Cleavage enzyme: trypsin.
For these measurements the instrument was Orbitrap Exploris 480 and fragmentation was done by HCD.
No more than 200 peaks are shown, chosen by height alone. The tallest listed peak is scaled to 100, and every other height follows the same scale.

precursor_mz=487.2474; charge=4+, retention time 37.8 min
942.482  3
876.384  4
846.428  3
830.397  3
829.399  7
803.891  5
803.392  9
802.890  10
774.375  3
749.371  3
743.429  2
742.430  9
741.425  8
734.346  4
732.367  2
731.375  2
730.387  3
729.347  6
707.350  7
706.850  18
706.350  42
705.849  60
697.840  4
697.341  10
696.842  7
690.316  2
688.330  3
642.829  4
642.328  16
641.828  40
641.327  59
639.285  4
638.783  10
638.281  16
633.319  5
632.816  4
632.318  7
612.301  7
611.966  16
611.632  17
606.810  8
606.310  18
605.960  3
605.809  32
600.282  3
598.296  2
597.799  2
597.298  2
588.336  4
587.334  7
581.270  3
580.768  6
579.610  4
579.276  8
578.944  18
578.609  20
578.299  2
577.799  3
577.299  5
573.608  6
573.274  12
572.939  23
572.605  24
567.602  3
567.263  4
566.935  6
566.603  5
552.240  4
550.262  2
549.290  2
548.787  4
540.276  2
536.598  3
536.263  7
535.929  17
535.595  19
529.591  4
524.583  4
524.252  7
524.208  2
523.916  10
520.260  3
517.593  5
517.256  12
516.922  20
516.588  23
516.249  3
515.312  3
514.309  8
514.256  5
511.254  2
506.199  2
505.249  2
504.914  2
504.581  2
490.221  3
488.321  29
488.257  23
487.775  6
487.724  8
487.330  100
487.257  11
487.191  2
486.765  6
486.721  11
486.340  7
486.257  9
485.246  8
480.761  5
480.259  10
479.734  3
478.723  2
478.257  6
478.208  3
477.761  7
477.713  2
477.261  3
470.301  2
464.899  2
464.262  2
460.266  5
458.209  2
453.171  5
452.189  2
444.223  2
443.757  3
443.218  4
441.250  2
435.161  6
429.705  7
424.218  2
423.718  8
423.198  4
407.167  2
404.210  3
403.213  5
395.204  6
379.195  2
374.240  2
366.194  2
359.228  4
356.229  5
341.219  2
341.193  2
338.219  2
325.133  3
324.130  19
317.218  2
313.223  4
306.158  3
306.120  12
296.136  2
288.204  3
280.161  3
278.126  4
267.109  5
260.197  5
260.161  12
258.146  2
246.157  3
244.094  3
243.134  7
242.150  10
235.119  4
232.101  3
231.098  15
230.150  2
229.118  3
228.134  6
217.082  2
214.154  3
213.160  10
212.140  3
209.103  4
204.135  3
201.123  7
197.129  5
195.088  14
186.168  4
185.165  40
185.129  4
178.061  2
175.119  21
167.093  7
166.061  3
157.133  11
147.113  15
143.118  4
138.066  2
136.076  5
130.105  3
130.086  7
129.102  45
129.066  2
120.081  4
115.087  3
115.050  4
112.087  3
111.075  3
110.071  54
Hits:
1. IVEGHEAGGHLGTERPMR (prob. 99%)
Modifications: none; Molecular formula: C81H132N28O26S; Precursor mass error: +0.9 ppm; Intensity explained: 54%; Bonds covered: 16 of 17; Measured neutral mass: 1944.960 Da; Termini: one end was not made by the enzyme; Residues whose order the peaks leave open: T13-E14
Peak labels: 110.071 = imm. H | 111.075 = imm. H M+1 | 112.087 = imm. R-NH3 | 115.050 = int(GG) | 129.066 = int(AG) | 167.093 = int(GH-CO) | 175.119 = y1 | 185.165 = a2 | 186.168 = a2 M+1 | 195.088 = int(GH) | 201.123 = int(VE-CO) | 213.160 = b2 | 229.118 = int(VE) | 231.098 = int(TE) | 232.101 = int(TE) M+1 | 267.109 = int(HE) | 280.161 = y4++ | 306.120 = int(EGH-H2O) | 306.158 = y2 | 324.130 = int(EGH) | 325.133 = int(EGH) M+1 | 366.194 = y9+++ | 395.204 = y6++ | 403.213 = y3 | 404.210 = y11+++ | 423.198 = int(VEGH) | 423.718 = y7++ | 424.218 = y7++ M+1 | 444.223 = int(GTER) | 453.171 = int(EGHE) | 480.259 = y8++ | 480.761 = y8++ M+1 | 516.588 = y14+++ | 516.922 = y14+++ M+1 | 517.256 = y14+++ M+2 | 517.593 = y14+++ M+3 | 535.595 = y15+++ | 535.929 = y15+++ M+1 | 536.263 = y15+++ M+2 | 536.598 = y15+++ M+3 | 540.276 = y9-NH3++ | 548.787 = y9++ | 549.290 = y9++ M+1 | 577.299 = y10++ | 577.799 = y10++ M+1 | 578.299 = y10++ M+2 | 578.609 = y16+++ | 578.944 = y16+++ M+1 | 579.276 = y16+++ M+2 | 579.610 = y16+++ M+3 | 597.298 = y11-NH3++ | 597.799 = y11-NH3++ M+1 | 598.296 = y11-NH3++ M+2 | 605.809 = y11++ | 606.310 = y11++ M+1 | 606.810 = y11++ M+2 | 611.632 = y17+++ | 611.966 = y17+++ M+1 | 612.301 = y17+++ M+2 | 632.318 = y12-H2O++ | 632.816 = y12-H2O++ M+1 | 633.319 = y12-H2O++ M+2 | 641.327 = y12++ | 641.828 = y12++ M+1 | 642.328 = y12++ M+2 | 642.829 = y12++ M+3 | 696.842 = y13-H2O++ | 697.341 = y13-NH3++ | 697.840 = y13-NH3++ M+1 | 705.849 = y13++ | 706.350 = y13++ M+1 | 706.850 = y13++ M+2 | 707.350 = y13++ M+3 | 774.375 = y14++ | 802.890 = y15++ | 803.392 = y15++ M+1 | 803.891 = y15++ M+2 | 829.399 = y7-NH3 | 830.397 = y7-NH3 M+1 | 846.428 = y7 | 942.482 = y8-NH3